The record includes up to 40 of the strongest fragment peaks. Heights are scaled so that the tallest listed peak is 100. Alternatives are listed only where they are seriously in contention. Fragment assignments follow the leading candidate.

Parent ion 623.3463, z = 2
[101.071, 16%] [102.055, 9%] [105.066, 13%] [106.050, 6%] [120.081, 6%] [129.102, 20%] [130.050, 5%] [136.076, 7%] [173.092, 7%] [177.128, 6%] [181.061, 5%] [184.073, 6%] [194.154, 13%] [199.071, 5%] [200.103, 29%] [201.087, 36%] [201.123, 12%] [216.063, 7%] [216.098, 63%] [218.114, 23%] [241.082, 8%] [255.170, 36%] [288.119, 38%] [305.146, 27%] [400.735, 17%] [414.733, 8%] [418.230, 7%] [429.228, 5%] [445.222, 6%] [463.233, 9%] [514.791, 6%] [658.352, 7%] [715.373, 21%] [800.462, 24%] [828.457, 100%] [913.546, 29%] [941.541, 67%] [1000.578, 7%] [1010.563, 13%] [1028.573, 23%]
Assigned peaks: immonium Q at 101.07; immonium E at 102.06; a2 at 173.09; y2-18 at 200.10; b2 at 201.09; int(IS) at 201.12; int(SQ) at 216.10; y2 at 218.11; b3 at 288.12; y3 at 305.15; b8^2 at 414.73; y4 at 418.23; b10^2 at 514.79; b6 at 658.35; b7 at 715.37; a8 at 800.46; b8 at 828.46; a9 at 913.55; b9 at 941.54; a10 at 1000.58; b10-18 at 1010.56; b10 at 1028.57
Shortlist:
* AESRTLGIISQA | 0.99
Molecular formula: C52H92N16O19
Calculated mass: 1244.6725 Da
Precursor mass error: +4.5 ppm
Cleavages seen: 7 of 11
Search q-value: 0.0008
Source protein: Dematin (Dmtn, Q9WV69)
Location: 101-112
Taxon: Mus musculus
Order not fixed by the main ion series: A1-E2, R4-L6, Q11-A12

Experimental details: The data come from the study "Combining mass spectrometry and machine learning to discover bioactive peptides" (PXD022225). The sample material stems from Mus musculus. Conditions of this sample: material: brain; strain: C57BL/KS; genotype: Lepr db/+; health: lean control; time: age 15 weeks. Note that the peptides were measured with no protease digestion. Fragmentation mode: HCD.